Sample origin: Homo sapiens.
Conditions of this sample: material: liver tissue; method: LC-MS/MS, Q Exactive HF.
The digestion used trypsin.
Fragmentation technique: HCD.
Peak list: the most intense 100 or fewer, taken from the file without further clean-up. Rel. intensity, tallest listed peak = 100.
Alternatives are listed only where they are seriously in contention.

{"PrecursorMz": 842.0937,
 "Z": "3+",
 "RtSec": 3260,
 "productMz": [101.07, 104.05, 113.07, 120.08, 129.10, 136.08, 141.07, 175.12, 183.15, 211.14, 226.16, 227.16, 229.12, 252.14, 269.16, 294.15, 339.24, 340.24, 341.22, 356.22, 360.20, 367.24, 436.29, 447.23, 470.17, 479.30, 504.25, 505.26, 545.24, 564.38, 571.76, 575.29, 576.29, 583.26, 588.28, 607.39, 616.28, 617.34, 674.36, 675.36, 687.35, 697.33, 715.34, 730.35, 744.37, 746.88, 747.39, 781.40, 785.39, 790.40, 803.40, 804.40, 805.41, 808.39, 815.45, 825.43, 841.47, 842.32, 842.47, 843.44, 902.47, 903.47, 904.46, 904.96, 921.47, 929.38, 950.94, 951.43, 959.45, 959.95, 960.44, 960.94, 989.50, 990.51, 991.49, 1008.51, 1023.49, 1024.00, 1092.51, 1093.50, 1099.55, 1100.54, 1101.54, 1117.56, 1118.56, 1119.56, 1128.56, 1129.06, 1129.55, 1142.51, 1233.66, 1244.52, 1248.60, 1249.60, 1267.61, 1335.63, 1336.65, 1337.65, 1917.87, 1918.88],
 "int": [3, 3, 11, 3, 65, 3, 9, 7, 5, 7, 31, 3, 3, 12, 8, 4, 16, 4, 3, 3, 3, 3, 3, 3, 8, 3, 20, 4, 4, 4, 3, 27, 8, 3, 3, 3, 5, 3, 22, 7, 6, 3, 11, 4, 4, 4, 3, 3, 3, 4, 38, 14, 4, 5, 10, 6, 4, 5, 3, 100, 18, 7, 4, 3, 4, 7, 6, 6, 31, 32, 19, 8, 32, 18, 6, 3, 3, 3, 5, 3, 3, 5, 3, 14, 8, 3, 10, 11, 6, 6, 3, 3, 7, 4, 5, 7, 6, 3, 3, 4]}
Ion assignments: immonium Q = 101.07, immonium M = 104.05, a1 = 113.07, b1 = 141.07, y1 = 175.12, int PL-CO = 183.15, int PL = 211.14, int KP = 226.16, int KP isotope = 227.16, int DL = 229.12, b2-NH3 = 252.14, b2 = 269.16, int KPL = 339.24, int KPL isotope = 340.24, y4 = 360.20, int PLKP = 436.29, y5 = 447.23, int PPC(+57.02)D = 470.17, b4 = 479.30, y6 = 504.25, y6 isotope = 505.26, y7 = 575.29, y7 isotope = 576.29, int PPC(+57.02)DL = 583.26, b5 = 607.39, y8 = 674.36, y8 isotope = 675.36, y9-H2O = 785.39, y9 = 803.40, y9 isotope = 804.40, y9 2nd isotope = 805.41, y10 = 902.47, y10 isotope = 903.47, y19-NH3++ = 950.94, y19++ = 959.45, y19++ isotope = 959.95, y19++ 2nd isotope = 960.44, y19++ 3rd isotope = 960.94, y11 = 989.50, y11 isotope = 990.51, y20++ = 1023.49, y20++ isotope = 1024.00, y12-H2O = 1099.55, y12-NH3 = 1100.54, y12-NH3 isotope = 1101.54, y12 = 1117.56, y12 isotope = 1118.56, y12 2nd isotope = 1119.56, y22++ = 1128.56, y22++ isotope = 1129.06, y13 = 1248.60, y13 isotope = 1249.60, y14 = 1335.63
Interpretation: (+43.01)-PKPLKPPC(+57.02)DLSMQSVEVAGSGGAR (prob. 99%)
Formula: C106H178N32O35S2
Calculated monoisotopic mass: 2523.2574 Da
Share of listed intensity explained: 60%
Bond coverage: 16 of 23
From protein: Long-chain-fatty-acid--CoA ligase 1 (ACSL1, P33121)
Neutral mass: 2523.259 Da
Stretches of unproven order: P3-L4, P6-L10, G21-A23